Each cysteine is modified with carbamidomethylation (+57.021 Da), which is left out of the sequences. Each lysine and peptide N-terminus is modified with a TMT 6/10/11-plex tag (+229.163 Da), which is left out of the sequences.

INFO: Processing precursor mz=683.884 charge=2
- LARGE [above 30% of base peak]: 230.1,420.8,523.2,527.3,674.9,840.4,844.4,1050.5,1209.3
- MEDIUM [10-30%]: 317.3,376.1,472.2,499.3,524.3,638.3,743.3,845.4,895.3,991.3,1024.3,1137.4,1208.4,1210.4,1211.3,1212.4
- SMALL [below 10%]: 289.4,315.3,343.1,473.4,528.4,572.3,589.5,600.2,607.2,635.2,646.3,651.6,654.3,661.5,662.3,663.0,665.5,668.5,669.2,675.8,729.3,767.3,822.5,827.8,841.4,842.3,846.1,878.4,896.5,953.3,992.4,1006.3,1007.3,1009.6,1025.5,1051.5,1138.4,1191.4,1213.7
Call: IEQEDFK
Reliability: 99%
PTMs: only the fixed ones
Molecular formula: C56[13C]8H101N11[15N]2O19
Calculated monoisotopic mass: 1365.7546 Da
Intensity explained: 44%
Taxon: Mus musculus
Stretches of unproven order: none
Interpreted peaks: y1 at 376.1, y2 at 523.2, y3 at 638.3, y4 at 767.3, y5 at 895.3, y6 at 1024.3, b1 at 343.1, b2 at 472.2, b3 at 600.2, b4 at 729.3, b5 at 844.4, b6 at 991.3, y6-18 at 1006.3, y6-17 at 1007.3, a3 at 572.3, p-18(2+) at 674.9, b2 M+1 at 473.4, y2 M+1 at 524.3, b5 M+1 at 845.4, y5 M+1 at 896.5, b6 M+1 at 992.4, y6 M+1 at 1025.5

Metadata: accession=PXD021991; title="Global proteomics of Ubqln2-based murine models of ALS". The study covers Homo sapiens and Mus musculus. Experimental condition: material: hippocampus; tmt channels: Ubqln2 knockout and wild type littermates mixed; method: TMT10-plex SPS-MS3, Orbitrap Fusion; fraction: 11. The digesting enzyme was trypsin. Peptide fragmentation: CID. Fragment m/z values are accurate only to about 0.5.